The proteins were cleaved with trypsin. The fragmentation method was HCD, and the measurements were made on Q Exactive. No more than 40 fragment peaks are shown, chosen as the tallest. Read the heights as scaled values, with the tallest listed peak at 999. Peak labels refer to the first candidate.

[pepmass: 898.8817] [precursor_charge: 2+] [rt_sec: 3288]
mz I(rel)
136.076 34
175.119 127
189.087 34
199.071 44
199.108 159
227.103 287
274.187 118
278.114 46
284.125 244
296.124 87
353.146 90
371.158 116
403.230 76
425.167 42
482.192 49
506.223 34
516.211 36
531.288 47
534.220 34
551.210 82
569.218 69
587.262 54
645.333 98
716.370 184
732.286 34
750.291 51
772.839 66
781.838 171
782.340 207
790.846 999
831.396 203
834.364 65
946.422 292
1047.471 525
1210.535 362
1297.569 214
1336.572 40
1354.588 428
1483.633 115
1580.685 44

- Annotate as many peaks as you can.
  immonium Y at 136.076, y1 at 175.119, a2 at 189.087, b2-H2O at 199.071, PE-CO internal at 199.108, PE internal at 227.103, y2 at 274.187, PEG internal at 284.125, b3-H2O at 296.124, SPEG internal at 371.158, y3 at 403.230, b4-H2O at 425.167, b5-H2O at 482.192, y4 at 531.288, PEGSY internal at 534.220, b6-H2O at 569.218, y5 at 645.333, y6 at 716.370, b7-H2O at 732.286, b7 at 750.291, y14-H2O++ at 781.838, y14-H2O++ M+1 at 782.340, y14++ at 790.846, y7 at 831.396, y15++ at 834.364, y8 at 946.422, y9 at 1047.471, y10 at 1210.535, y11 at 1297.569, y12-H2O at 1336.572, y12 at 1354.588, y13 at 1483.633, y14 at 1580.685

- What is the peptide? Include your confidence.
  ESPEGSYTDDANQEVR [99%]

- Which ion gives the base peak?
  Peak m/z 790.846 -> y14++: the last 14 residues (PEGSYTDDANQEVR), charge 2+.

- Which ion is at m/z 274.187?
  m/z: 274.187 | Ion: y2 | Description: the last 2 residues (VR), charge 1+

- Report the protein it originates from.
  Formin-binding protein 1-like (FNBP1L, Q5T0N5, Homo sapiens), residues 500 to 515; number of other genes with the same peptide: 7.

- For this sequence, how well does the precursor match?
  By calculation the m/z is 898.8821, which means an error of -0.5 ppm.